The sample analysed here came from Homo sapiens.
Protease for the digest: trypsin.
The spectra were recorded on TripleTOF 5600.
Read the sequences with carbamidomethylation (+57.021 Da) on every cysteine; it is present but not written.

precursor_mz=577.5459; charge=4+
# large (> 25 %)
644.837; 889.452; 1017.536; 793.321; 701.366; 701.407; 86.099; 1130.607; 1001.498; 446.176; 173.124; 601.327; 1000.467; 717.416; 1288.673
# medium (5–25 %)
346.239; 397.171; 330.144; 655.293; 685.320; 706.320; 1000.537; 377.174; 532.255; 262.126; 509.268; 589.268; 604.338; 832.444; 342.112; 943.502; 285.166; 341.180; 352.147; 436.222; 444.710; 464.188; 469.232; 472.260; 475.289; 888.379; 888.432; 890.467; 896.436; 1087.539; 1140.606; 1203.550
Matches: {"NFDSLESLISAIQGDIEEAKK": "99%"}
Chemical formula: C100H163N25O37
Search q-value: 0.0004
Protein: Riboflavin kinase (RFK, Q969G6)
Residues: 108-128
Observed mass: 2306.154 Da
Stretches of unproven order: N1-S7, A19-K21
Marked peaks:
Imm-L/I	86.099
y3	346.239
y8-H2O(2+)	436.222
b4-H2O	446.176
y4	475.289
y9(2+)	509.268
y11(2+)	601.327
y5	604.338
y12(2+)	644.837
y6	717.416
b7	793.321
y7	832.444
y8	889.452
b9-H2O	1001.498
y9	1017.536
y10	1130.607
y12	1288.673